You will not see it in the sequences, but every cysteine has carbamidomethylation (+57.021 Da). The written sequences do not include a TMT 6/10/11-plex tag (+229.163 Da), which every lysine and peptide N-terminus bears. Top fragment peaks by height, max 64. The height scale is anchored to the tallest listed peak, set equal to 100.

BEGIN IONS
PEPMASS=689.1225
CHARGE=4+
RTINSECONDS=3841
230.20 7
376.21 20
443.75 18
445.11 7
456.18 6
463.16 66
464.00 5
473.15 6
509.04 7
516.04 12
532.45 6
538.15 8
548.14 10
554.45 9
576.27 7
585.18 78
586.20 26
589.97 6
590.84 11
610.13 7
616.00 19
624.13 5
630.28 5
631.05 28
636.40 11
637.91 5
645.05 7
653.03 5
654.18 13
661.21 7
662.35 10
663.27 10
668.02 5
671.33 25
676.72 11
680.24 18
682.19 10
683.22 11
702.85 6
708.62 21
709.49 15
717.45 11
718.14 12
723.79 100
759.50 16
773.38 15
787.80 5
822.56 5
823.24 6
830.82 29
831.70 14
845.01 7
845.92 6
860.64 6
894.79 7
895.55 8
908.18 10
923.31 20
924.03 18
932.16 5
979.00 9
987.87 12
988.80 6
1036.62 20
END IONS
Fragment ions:
717.45,y5
631.05,y7^2
773.38,y10^2
830.82,y11^2
923.31,y13^2
987.87,y14^2
1036.62,y15^2
723.79,y16^3
456.18,b2
585.18,b3
554.45,y4 or y11^3
586.20,b3+i
Suggested sequence: ILEPPEGQDEGVWKYEHLR
Confidence in the match: very high
Modified residues: only the fixed ones
Error: +0.7 ppm
Cleavages seen: 9 of 18
Protein: MOB-like protein phocein (Mob4, Q6PEB6)
Protein positions: 57-75
Neutral mass: 2752.461 Da
Order taken from the database: I1-L2, G7-Q8, E10-V12, W13-K14, Y15-R19

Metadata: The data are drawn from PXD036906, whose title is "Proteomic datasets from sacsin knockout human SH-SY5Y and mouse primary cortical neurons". Source species: Mus musculus. Protease used: trypsin. Fragmented by CID. Fragments were measured at unit resolution, so match them within 0.5 m/z.